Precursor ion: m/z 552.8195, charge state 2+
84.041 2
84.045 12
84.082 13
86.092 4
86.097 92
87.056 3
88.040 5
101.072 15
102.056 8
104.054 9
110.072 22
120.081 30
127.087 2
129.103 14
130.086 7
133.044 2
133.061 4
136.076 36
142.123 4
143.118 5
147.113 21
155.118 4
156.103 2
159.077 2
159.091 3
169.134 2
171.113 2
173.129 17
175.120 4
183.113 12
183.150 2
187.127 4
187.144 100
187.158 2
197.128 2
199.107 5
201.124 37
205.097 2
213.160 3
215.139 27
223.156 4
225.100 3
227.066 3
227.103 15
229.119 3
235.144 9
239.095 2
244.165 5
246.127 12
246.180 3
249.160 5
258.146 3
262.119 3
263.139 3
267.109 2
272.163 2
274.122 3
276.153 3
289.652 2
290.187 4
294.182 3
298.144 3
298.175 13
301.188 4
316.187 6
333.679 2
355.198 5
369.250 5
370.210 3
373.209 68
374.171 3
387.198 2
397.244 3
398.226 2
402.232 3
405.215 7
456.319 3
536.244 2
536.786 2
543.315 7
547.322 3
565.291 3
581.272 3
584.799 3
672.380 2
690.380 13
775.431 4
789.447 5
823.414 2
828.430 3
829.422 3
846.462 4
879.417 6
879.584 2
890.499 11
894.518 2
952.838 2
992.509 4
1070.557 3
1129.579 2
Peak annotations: y1 +K (147.11) | y2 +E (276.15) | y3 +P (373.21) | y5 +GI (543.32) | y5^2 (272.16) | y6 +F (690.38) | y7 +V (789.45) | y8 +T (890.50) | b2 +TL (215.14) | b3 +T (316.19) | y1-H2O (129.10) | y1-NH3 (130.09) | y2-H2O (258.15) | y3-H2O (355.20) | b2-H2O (197.13) | b3-H2O (298.18) | b4-H2O (397.24) | a2 (187.14) | int. GI-CO (143.12) | int. GI (171.11) | int. TV-CO (173.13) | int. TV-H2O (183.11) | int. PE-CO (199.11) | int. TV (201.12) | int. FG (205.10) | int. PE (227.10) | int. TVFG (405.22) | immonium E-H2O (84.05) | immonium K-NH3 (84.08) | immonium L/I (86.10) | immonium E (102.06) | immonium F (120.08)
Matches: {"TLTVFGIPEK": 0.99}
Formula: C52H85N11O15
Calculated mass: 1103.6227 Da
Explained intensity: 66%
Bonds covered: 7 of 9
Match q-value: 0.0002
Neutral mass: 1103.624 Da

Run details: The sample was digested using trypsin. The spectra were recorded with HCD fragmentation.